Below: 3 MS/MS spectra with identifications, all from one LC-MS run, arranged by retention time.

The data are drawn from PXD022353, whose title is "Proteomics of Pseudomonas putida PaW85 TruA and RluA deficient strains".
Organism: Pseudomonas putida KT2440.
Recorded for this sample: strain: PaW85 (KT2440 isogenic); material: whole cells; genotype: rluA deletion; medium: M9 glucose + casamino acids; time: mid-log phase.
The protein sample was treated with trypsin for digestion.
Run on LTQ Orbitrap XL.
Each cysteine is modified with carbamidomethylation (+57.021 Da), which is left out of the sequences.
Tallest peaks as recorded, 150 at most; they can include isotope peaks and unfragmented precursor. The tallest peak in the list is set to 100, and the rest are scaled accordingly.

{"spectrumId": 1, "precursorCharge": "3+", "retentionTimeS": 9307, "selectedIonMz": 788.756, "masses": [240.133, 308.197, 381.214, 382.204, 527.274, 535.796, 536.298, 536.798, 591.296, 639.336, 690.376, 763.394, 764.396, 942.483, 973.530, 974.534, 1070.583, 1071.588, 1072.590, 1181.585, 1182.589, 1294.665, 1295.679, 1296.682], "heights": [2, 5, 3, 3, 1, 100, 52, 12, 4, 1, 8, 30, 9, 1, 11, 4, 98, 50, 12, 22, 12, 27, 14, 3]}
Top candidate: AKEAPAAAGATGGAGIPPIPAVDFSK
Conf.: 0.90
Competing matches: -
Calculated mass: 2363.2485 Da
Residues the ladder does not order: A1-A7, A8-G13, A14-G15, P18-I19, P20-D23, F24-K26
Assigned peaks:
ion	m/z
y3	381.214
y7	763.394
y7²⁺	382.204
y9	973.530
y10	1070.583
y10²⁺	535.796
b7	639.336
b13²⁺	527.274
b15	1181.585
b15²⁺	591.296
b16	1294.665
b5-H2O²⁺	240.133
int(IPP)	308.197
y10²⁺ iso1	536.298
y10²⁺ iso2	536.798
y7 iso1	764.396
y9 iso1	974.534
y10 iso1	1071.588
y10 iso2	1072.590
b15 iso1	1182.589
b16 iso1	1295.679
b16 iso2	1296.682

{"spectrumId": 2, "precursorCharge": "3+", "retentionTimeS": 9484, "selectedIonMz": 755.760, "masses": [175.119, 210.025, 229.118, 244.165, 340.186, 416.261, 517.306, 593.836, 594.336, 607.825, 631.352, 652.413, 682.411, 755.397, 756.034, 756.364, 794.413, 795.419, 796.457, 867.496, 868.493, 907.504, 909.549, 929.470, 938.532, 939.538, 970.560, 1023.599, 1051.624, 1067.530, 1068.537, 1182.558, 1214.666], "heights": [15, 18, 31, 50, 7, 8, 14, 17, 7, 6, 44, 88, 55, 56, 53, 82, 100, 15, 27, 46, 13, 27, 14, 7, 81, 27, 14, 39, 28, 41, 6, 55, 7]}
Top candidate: TKVKNQVMDGLLAANPIEVPK
Conf.: 0.90
Competing matches: -
Calculated mass: 2264.2562 Da
Residues the ladder does not order: T1-L11, P16-V19, P20-K21
Assigned peaks:
ion	m/z
y2	244.165
y6	682.411
y7	796.457
y8	867.496
y9	938.532
y10	1051.624
b11	1214.666
b11²⁺	607.825
y10-H2O²⁺	517.306
int(PIE)	340.186
y8 iso1	868.493
y9 iso1	939.538

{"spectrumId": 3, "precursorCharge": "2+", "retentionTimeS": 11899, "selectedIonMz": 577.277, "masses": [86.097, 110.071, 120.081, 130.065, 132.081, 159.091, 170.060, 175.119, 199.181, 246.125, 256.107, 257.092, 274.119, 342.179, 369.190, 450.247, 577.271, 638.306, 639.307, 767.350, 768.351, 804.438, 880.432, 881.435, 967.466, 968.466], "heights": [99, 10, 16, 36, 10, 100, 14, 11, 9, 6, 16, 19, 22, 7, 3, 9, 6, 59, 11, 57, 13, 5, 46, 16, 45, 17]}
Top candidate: WSIEGMFQR
Conf.: 0.99
Competing matches: -
Calculated mass: 1152.5386 Da
Residues the ladder does not order: G5-M6, F7-Q8
Assigned peaks:
ion	m/z
y1	175.119
y3	450.247
y5	638.306
y6	767.350
y7	880.432
y8	967.466
b2	274.119
b2-H2O	256.107
b3-H2O	369.190
a2	246.125
imm L/I	86.097
imm F	120.081
imm W	159.091
y5 iso1	639.307
y6 iso1	768.351
y7 iso1	881.435
y8 iso1	968.466